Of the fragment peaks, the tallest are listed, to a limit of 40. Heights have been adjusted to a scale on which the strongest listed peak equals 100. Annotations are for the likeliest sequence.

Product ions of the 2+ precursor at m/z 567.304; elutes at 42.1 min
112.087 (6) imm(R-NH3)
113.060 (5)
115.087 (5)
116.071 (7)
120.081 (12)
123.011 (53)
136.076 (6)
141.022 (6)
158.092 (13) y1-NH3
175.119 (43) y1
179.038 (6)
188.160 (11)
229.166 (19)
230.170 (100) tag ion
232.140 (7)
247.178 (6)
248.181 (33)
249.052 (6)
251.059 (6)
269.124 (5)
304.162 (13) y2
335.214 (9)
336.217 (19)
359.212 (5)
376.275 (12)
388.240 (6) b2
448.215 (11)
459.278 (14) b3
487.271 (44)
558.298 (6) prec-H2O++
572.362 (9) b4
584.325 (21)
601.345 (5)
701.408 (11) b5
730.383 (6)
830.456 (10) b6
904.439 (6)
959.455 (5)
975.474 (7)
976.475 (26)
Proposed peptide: [TMT6plex]-SAAIEEER - 99%
Modifications: a TMT 6/10/11-plex tag on the N-terminus
Molecular formula: C44[13C]4H81N12[15N]O18
Monoisotopic mass: 1132.5927 Da
Explained intensity: 39%
Cleavages seen: 6 of 7
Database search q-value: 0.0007
Protein's organism: Homo sapiens
Observed mass: 1132.593 Da
Order taken from the database: S1-A2

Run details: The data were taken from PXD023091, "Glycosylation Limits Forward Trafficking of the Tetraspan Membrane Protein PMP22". Sample source (organism): Homo sapiens. Sample conditions: strain: HEK293; material: cell lysate; treatment: anti-myc co-immunoprecipitation (PMP22 bait); extract: anti-myc immunoprecipitate; method: TMT 6-plex, MudPIT LC-MS/MS. The peptides result from digestion with trypsin. Fragmentation was done with HCD.